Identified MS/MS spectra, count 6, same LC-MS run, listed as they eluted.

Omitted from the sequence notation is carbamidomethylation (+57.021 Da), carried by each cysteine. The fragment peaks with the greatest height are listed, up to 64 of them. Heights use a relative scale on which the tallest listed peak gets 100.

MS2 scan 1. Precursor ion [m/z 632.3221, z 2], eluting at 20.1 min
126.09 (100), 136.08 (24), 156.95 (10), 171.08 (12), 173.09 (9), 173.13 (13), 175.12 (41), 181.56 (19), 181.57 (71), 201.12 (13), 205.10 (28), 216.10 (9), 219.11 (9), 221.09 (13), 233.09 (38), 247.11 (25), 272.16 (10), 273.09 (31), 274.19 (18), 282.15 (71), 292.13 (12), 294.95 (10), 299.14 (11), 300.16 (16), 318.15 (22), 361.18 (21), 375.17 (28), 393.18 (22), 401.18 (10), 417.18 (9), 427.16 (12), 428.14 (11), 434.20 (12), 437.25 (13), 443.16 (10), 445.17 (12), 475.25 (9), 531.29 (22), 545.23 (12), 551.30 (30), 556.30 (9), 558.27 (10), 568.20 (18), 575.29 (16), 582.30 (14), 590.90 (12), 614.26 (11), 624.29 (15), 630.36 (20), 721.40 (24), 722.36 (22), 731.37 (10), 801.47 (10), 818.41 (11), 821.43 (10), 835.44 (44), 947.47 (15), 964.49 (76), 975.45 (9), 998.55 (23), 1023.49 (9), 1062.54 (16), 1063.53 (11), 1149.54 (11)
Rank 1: EK(ac)ENK(ac)NYVR
Probability: 90%
Ions assigned:
126.09 100 imm K(ac)-NH3
136.08 24 imm Y
156.95 10 n/a
171.08 12 n/a
173.09 9 n/a
173.13 13 n/a
175.12 41 y1
181.56 19 n/a
181.57 71 n/a
201.12 13 n/a
205.10 28 n/a
216.10 9 n/a
219.11 9 n/a
221.09 13 n/a
233.09 38 n/a
247.11 25 n/a
272.16 10 a2
273.09 31 n/a
274.19 18 y2
282.15 71 b2-H2O
292.13 12 n/a
294.95 10 n/a
299.14 11 n/a
300.16 16 b2
318.15 22 n/a
361.18 21 n/a
375.17 28 n/a
393.18 22 n/a
401.18 10 n/a
417.18 9 n/a
427.16 12 n/a
428.14 11 n/a
434.20 12 n/a
437.25 13 y3
443.16 10 n/a
445.17 12 n/a
475.25 9 n/a
531.29 22 n/a
545.23 12 n/a
551.30 30 y4
556.30 9 n/a
558.27 10 n/a
568.20 18 n/a
575.29 16 n/a
582.30 14 n/a
590.90 12 n/a
614.26 11 n/a
624.29 15 n/a
630.36 20 n/a
721.40 24 y5
722.36 22 n/a
731.37 10 n/a
801.47 10 n/a
818.41 11 y6-NH3
821.43 10 n/a
835.44 44 y6
947.47 15 y7-NH3
964.49 76 y7
975.45 9 n/a
998.55 23 n/a
1023.49 9 n/a
1062.54 16 n/a
1063.53 11 n/a
1149.54 11 n/a

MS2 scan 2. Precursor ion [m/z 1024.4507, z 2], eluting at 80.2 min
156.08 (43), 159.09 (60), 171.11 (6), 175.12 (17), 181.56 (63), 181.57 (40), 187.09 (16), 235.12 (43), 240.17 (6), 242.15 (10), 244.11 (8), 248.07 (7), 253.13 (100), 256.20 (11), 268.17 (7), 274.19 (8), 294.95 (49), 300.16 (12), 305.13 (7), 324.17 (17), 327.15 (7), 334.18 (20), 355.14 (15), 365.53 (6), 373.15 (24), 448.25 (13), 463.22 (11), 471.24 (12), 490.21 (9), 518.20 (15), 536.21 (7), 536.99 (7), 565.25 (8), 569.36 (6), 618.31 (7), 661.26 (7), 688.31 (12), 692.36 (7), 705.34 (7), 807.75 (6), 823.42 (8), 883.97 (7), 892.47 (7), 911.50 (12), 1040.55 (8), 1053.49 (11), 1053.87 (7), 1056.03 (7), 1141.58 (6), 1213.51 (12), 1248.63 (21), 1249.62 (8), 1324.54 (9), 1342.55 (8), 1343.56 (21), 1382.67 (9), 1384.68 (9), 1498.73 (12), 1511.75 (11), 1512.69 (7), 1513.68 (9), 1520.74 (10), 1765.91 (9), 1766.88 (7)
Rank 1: EGWYK(ac)ECSNFSFFAPH
Probability: 90%
Ions assigned:
156.08 43 y1
159.09 60 imm W
171.11 6 n/a
175.12 17 n/a
181.56 63 n/a
181.57 40 n/a
187.09 16 n/a
235.12 43 y2-H2O
240.17 6 n/a
242.15 10 n/a
244.11 8 n/a
248.07 7 n/a
253.13 100 y2
256.20 11 n/a
268.17 7 n/a
274.19 8 n/a
294.95 49 n/a
300.16 12 n/a
305.13 7 n/a
324.17 17 y3
327.15 7 n/a
334.18 20 n/a
355.14 15 b3-H2O
365.53 6 n/a
373.15 24 b3
448.25 13 n/a
463.22 11 int(YK(ac)E)
471.24 12 y4
490.21 9 n/a
518.20 15 b4-H2O
536.21 7 b4
536.99 7 n/a
565.25 8 n/a
569.36 6 n/a
618.31 7 y5
661.26 7 n/a
688.31 12 b5-H2O
692.36 7 n/a
705.34 7 y6
807.75 6 n/a
823.42 8 n/a
883.97 7 n/a
892.47 7 n/a
911.50 12 n/a
1040.55 8 n/a
1053.49 11 y9
1053.87 7 n/a
1056.03 7 n/a
1141.58 6 n/a
1213.51 12 y10
1248.63 21 n/a
1249.62 8 n/a
1324.54 9 y11-H2O
1342.55 8 y11
1343.56 21 n/a
1382.67 9 n/a
1384.68 9 n/a
1498.73 12 n/a
1511.75 11 n/a
1512.69 7 n/a
1513.68 9 n/a
1520.74 10 n/a
1765.91 9 n/a
1766.88 7 n/a

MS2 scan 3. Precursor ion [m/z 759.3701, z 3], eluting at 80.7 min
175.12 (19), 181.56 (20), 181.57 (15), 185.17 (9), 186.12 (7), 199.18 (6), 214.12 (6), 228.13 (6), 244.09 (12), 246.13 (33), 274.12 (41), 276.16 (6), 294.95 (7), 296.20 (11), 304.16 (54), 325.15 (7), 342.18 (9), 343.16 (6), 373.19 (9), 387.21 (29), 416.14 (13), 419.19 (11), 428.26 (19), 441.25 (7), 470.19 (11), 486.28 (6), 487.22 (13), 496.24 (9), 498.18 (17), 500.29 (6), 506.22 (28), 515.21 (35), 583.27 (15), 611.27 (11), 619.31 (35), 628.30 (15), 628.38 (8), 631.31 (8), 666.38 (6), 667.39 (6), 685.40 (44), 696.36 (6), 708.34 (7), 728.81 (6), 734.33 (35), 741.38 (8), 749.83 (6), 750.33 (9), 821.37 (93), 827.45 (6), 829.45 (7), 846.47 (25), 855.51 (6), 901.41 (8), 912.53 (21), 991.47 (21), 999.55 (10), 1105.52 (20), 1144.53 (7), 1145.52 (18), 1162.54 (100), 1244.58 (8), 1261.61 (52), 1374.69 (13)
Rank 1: GDENVILCIVGNK(ac)SDLSDER via the M+1 peak
Probability: 99%
Ions assigned:
175.12 19 y1
181.56 20 n/a
181.57 15 n/a
185.17 9 n/a
186.12 7 int(NV-CO)
199.18 6 n/a
214.12 6 int(NV)
228.13 6 n/a
244.09 12 int(EN)
246.13 33 int(LC-CO)
274.12 41 int(LC)
276.16 6 n/a
294.95 7 n/a
296.20 11 n/a
304.16 54 y2
325.15 7 int(ENV-H2O)
342.18 9 int(GNK(ac))
343.16 6 int(ENV)
373.19 9 int(CIV)
387.21 29 int(ILC)
416.14 13 b4
419.19 11 y3
428.26 19 n/a
441.25 7 int(VGNK(ac))
470.19 11 n/a
486.28 6 int(VILC)
487.22 13 a5
496.24 9 y8++
498.18 17 b5-NH3
500.29 6 n/a
506.22 28 y4
515.21 35 b5
583.27 15 n/a
611.27 11 b6-NH3
619.31 35 y5
628.30 15 b6
628.38 8 n/a
631.31 8 y11++
666.38 6 n/a
667.39 6 n/a
685.40 44 n/a
696.36 6 n/a
708.34 7 n/a
728.81 6 n/a
734.33 35 y6
741.38 8 b7
749.83 6 n/a
750.33 9 n/a
821.37 93 y7
827.45 6 n/a
829.45 7 n/a
846.47 25 n/a
855.51 6 n/a
901.41 8 b8
912.53 21 n/a
991.47 21 y8
999.55 10 n/a
1105.52 20 y9
1144.53 7 y10-H2O
1145.52 18 y10-NH3
1162.54 100 y10
1244.58 8 y11-NH3
1261.61 52 y11
1374.69 13 y12

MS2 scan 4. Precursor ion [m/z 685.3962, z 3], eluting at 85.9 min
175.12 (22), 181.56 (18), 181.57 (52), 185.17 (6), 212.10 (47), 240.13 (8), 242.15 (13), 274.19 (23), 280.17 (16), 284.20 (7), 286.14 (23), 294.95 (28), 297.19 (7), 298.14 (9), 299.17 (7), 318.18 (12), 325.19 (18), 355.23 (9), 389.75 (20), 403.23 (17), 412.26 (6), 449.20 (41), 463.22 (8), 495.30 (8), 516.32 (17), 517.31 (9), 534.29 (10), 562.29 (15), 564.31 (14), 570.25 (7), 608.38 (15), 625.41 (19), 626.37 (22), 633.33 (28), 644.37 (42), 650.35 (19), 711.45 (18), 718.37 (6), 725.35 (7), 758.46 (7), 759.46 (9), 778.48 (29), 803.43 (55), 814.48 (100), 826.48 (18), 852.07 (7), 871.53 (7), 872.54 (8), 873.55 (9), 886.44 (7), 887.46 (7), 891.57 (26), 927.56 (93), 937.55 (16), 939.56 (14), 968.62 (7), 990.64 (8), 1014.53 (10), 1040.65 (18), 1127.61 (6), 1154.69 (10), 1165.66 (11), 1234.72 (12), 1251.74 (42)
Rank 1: K(ac)DYLAK(ac)PNILK(ac)QLEVR
Probability: 90%
Ions assigned:
175.12 22 y1
181.56 18 n/a
181.57 52 n/a
185.17 6 n/a
212.10 47 int(PN)
240.13 8 n/a
242.15 13 int(AK(ac))
274.19 23 y2
280.17 16 n/a
284.20 7 int(LK(ac))
286.14 23 b2
294.95 28 n/a
297.19 7 n/a
298.14 9 n/a
299.17 7 int(K(ac)Q)
318.18 12 n/a
325.19 18 int(PNI)
355.23 9 int(LAK(ac))
389.75 20 n/a
403.23 17 y3
412.26 6 int(LK(ac)Q)
449.20 41 b3
463.22 8 int(DYLA)
495.30 8 int(K(ac)PNI)
516.32 17 y4
517.31 9 n/a
534.29 10 a4
562.29 15 b4
564.31 14 b9++
570.25 7 n/a
608.38 15 int(PNILK(ac))
625.41 19 n/a
626.37 22 y10++
633.33 28 b5
644.37 42 y5
650.35 19 n/a
711.45 18 n/a
718.37 6 n/a
725.35 7 n/a
758.46 7 n/a
759.46 9 n/a
778.48 29 n/a
803.43 55 b6
814.48 100 y6
826.48 18 b13++
852.07 7 n/a
871.53 7 n/a
872.54 8 n/a
873.55 9 n/a
886.44 7 n/a
887.46 7 n/a
891.57 26 n/a
927.56 93 y7
937.55 16 n/a
939.56 14 n/a
968.62 7 n/a
990.64 8 n/a
1014.53 10 b8
1040.65 18 y8
1127.61 6 b9
1154.69 10 y9
1165.66 11 n/a
1234.72 12 y10-NH3
1251.74 42 y10

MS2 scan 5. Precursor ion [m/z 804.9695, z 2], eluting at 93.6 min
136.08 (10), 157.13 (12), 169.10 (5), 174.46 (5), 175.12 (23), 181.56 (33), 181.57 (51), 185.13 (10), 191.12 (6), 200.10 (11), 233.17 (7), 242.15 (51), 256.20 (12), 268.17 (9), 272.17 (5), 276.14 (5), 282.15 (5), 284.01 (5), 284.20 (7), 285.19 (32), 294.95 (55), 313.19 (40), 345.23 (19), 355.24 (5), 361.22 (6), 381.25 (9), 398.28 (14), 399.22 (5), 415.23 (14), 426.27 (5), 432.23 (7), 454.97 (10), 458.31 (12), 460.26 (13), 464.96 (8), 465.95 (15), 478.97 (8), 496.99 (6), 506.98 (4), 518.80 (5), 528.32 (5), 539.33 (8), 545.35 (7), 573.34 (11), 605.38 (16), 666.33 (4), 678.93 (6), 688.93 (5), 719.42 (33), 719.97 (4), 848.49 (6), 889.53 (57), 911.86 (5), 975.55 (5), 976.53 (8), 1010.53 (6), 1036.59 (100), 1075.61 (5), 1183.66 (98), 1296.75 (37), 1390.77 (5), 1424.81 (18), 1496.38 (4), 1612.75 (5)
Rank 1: LAGALFFK(ac)NFIK(ac)R
Probability: 90%
Ions assigned:
136.08 10 n/a
157.13 12 a2
169.10 5 n/a
174.46 5 n/a
175.12 23 y1
181.56 33 n/a
181.57 51 n/a
185.13 10 b2
191.12 6 n/a
200.10 11 int(AGA)
233.17 7 n/a
242.15 51 b3
256.20 12 int(IK(ac)-CO)
268.17 9 n/a
272.17 5 n/a
276.14 5 n/a
282.15 5 n/a
284.01 5 n/a
284.20 7 int(IK(ac))
285.19 32 a4
294.95 55 n/a
313.19 40 b4
345.23 19 y2
355.24 5 n/a
361.22 6 n/a
381.25 9 n/a
398.28 14 a5
399.22 5 n/a
415.23 14 n/a
426.27 5 b5
432.23 7 int(FK(ac)N)
454.97 10 n/a
458.31 12 y3
460.26 13 n/a
464.96 8 n/a
465.95 15 n/a
478.97 8 n/a
496.99 6 n/a
506.98 4 n/a
518.80 5 y7++
528.32 5 n/a
539.33 8 n/a
545.35 7 a6
573.34 11 b6
605.38 16 y4
666.33 4 n/a
678.93 6 n/a
688.93 5 n/a
719.42 33 y5
719.97 4 n/a
848.49 6 n/a
889.53 57 y6
911.86 5 n/a
975.55 5 n/a
976.53 8 n/a
1010.53 6 n/a
1036.59 100 y7
1075.61 5 n/a
1183.66 98 y8
1296.75 37 y9
1390.77 5 n/a
1424.81 18 y11
1496.38 4 n/a
1612.75 5 n/a

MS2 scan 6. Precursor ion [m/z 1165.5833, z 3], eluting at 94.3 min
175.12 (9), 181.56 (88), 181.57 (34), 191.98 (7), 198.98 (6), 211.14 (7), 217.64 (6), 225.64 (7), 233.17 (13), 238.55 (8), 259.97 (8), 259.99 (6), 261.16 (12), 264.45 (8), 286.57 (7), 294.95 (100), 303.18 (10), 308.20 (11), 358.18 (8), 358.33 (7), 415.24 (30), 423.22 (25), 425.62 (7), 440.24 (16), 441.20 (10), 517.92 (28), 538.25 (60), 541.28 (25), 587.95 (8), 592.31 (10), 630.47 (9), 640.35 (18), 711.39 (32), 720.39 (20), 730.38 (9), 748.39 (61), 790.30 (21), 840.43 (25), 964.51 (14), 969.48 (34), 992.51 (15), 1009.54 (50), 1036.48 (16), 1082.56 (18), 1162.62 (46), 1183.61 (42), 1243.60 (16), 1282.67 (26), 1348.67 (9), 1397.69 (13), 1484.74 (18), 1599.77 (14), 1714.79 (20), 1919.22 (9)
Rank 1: IFPPIDDPLPFK(ac)PLM(ox)DDSDVTLEEAVTHQR via the M+1 peak
Probability: 98%
Ions assigned:
175.12 9 y1
181.56 88 n/a
181.57 34 n/a
191.98 7 n/a
198.98 6 n/a
211.14 7 n/a
217.64 6 n/a
225.64 7 n/a
233.17 13 a2
238.55 8 n/a
259.97 8 n/a
259.99 6 n/a
261.16 12 b2
264.45 8 n/a
286.57 7 n/a
294.95 100 n/a
303.18 10 y2
308.20 11 int(PPI)
358.18 8 int(PLM(ox))
358.33 7 n/a
415.24 30 int(PFK(ac))
423.22 25 int(PPID)
425.62 7 n/a
440.24 16 y3
441.20 10 int(PIDD)
517.92 28 n/a
538.25 60 int(PPIDD)
541.28 25 y4
587.95 8 n/a
592.31 10 y10++
630.47 9 n/a
640.35 18 y5
711.39 32 y6
720.39 20 n/a
730.38 9 n/a
748.39 61 n/a
790.30 21 n/a
840.43 25 y7
964.51 14 n/a
969.48 34 y8
992.51 15 n/a
1009.54 50 n/a
1036.48 16 y18++
1082.56 18 y9
1162.62 46 n/a
1183.61 42 y10
1243.60 16 y21++
1282.67 26 y11
1348.67 9 y23++
1397.69 13 y12
1484.74 18 y13
1599.77 14 y14
1714.79 20 y15
1919.22 9 n/a

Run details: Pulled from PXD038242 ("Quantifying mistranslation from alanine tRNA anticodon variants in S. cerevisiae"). Derived from Saccharomyces cerevisiae. The sample: material: cells; medium: medium lacking leucine and uracil. Cleaved with trypsin. Run on Orbitrap Eclipse, fragmented with HCD.